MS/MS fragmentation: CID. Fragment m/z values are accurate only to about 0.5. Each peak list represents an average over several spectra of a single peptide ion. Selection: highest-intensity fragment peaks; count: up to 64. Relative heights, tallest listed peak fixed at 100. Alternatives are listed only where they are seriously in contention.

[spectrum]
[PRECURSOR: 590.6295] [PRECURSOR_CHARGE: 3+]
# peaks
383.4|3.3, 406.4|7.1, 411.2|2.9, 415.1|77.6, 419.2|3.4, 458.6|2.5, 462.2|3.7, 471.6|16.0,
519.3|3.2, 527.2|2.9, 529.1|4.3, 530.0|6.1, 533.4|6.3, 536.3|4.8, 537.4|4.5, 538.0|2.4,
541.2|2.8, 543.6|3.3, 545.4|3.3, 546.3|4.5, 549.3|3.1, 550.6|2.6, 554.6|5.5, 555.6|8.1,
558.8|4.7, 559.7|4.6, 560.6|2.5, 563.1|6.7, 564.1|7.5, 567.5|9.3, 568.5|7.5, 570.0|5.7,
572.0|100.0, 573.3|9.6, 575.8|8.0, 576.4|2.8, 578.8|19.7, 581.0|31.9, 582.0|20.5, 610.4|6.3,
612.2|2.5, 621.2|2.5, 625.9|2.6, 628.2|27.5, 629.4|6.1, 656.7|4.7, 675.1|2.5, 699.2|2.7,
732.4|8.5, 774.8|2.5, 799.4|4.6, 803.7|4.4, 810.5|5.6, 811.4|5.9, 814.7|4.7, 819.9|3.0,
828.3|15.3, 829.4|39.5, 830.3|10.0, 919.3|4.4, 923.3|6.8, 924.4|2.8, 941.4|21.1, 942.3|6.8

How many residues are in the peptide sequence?
17 amino acid residues.

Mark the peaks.
b9^2 or y7^2 = 415.1, y3 = 419.2, y8^2 or b10^2 = 471.6, b6 = 529.1, y10^2 = 572.0, b7 = 628.2, b8 = 699.2, y6 = 732.4, b9 = 828.3, y7 = 829.4, y7+i = 830.3, b10 = 941.4

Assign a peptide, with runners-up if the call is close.
AASDIAVAELPPTDPM[Oxidation]R
Probability correct: 0.99
Other contenders: none

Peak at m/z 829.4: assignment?
You are looking at y7 at m/z 829.4, which corresponds to the last 7 residues (PPTDPMR), charge 1+.

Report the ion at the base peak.
The peak at m/z 572.0 is the ion y10^2, which here means the last 10 residues (AELPPTDPMR), charge 2+.

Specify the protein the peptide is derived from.
Checkpoint signal transducer rad25 (rad25, P42657), residues 155 to 171.

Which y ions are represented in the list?
y3, y6, y7 and y10.